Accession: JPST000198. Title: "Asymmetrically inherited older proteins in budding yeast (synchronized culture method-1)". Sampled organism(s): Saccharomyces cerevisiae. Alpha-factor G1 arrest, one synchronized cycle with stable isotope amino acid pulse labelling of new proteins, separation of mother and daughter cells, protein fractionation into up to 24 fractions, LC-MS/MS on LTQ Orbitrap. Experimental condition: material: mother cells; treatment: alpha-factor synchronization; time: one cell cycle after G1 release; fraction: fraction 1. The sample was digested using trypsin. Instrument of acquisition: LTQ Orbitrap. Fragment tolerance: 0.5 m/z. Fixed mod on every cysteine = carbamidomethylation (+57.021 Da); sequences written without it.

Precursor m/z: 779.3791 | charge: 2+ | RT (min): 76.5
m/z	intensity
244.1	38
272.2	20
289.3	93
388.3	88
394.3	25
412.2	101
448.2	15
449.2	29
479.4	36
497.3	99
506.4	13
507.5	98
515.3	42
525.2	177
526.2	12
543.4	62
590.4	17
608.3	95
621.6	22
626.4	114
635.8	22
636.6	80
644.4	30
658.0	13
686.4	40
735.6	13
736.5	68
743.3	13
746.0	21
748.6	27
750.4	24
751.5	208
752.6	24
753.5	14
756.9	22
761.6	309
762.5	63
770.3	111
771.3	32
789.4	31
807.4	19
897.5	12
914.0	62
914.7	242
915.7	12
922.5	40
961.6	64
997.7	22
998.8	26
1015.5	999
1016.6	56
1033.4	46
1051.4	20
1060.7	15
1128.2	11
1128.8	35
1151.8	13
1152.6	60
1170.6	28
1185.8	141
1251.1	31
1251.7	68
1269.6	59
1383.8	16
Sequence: EGGEGITYDELVNR[Label:13C(6)] (confidence 99%)
Modified residues: a heavy SILAC label on R14 | Elemental formula: C59[13C]6H102N18O26 | Precursor error: +1.4 ppm | Bond coverage: 10 of 13 | Source protein: Transcription elongation factor SPT5 (SPT5, P27692) | Residues: 851-864 | Neutral mass: 1556.744 Da
Fragment assignments:
394.3: y3
507.5: y4
636.6: y5
751.5: y6
914.7: y7
1015.5: y8
1128.8: y9
1185.8: y10
686.4: y12 2+
244.1: b3
543.4: b6
644.4: b7
807.4: b8
922.5: b9
1051.4: b10
997.7: y8-H2O
412.2: b5-H2O
525.2: b6-H2O
626.4: b7-H2O
789.4: b8-H2O
1033.4: b10-H2O
515.3: a6
770.3: precursor-H2O 2+
526.2: b6-H2O isotope
752.6: y6 isotope
915.7: y7 isotope
1016.6: y8 isotope